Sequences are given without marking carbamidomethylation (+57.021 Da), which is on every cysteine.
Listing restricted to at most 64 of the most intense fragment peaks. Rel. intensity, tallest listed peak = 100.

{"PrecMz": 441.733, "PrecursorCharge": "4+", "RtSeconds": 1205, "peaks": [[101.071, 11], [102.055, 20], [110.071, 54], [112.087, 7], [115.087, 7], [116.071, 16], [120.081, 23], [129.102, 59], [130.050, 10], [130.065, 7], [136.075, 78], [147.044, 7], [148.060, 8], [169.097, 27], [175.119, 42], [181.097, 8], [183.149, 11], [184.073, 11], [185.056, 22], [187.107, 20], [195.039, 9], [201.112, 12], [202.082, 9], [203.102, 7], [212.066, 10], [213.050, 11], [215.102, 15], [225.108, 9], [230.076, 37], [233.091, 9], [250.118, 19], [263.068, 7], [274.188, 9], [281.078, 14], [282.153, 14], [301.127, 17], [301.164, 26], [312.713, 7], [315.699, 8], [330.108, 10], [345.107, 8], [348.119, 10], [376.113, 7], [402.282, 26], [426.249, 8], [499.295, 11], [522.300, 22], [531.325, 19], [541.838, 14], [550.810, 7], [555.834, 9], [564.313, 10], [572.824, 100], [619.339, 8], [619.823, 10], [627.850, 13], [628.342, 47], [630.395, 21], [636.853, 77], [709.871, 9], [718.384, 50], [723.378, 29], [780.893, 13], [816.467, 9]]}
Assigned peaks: 175.119 y1, 274.188 y2, 402.282 y3, 531.325 y4, 630.395 y5, 315.699 y5++, 522.300 y9++, 572.824 y10++, 636.853 y11++, 718.384 y12++, 215.102 b2, 564.313 y10-NH3++, 627.850 y11-H2O++, 628.342 y11-NH3++, 709.871 y12-NH3++, 187.107 a2, 202.082 internal-DN-CO, 230.076 internal-DN, 101.071 immonium Q, 102.055 immonium E, 112.087 immonium R-NH3, 136.075 immonium Y
Best candidate: VDNYQTARADVEKVR
Probability: 0.99
Other possibilities: none
PTMs: none; Molecular formula: C74H122N24O26; Monoisotopic mass: 1762.8962 Da; Explained intensity: 52%; Cleavages seen: 10 of 14; Protein's organism: Homo sapiens

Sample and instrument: Material from Homo sapiens was analysed. The study asks why the celiac disease associated HLA-DQ variants DQ2.5, DQ2.2 and DQ7.5 carry different disease risks by comparing the self-peptides they present. HLA-DQ molecules were affinity purified from nine EBV-transformed B-lymphoblastoid cell lines, three per DQ type, and the bound peptides were eluted. Each cell line had two biological experiments, each run in triplicate by LC-MS/MS, for label-free relative quantification and binding motif analysis. Sample conditions: strain: EBV-transformed B-lymphoblastoid cell line; material: cells; medium: RPMI with 10% fetal calf serum; extract: HLA-DQ bound peptides, anti-DQ affinity purification and acid elution; method: nano-LC C18, Q Exactive data-dependent acquisition, positive mode. Fragmentation used: HCD.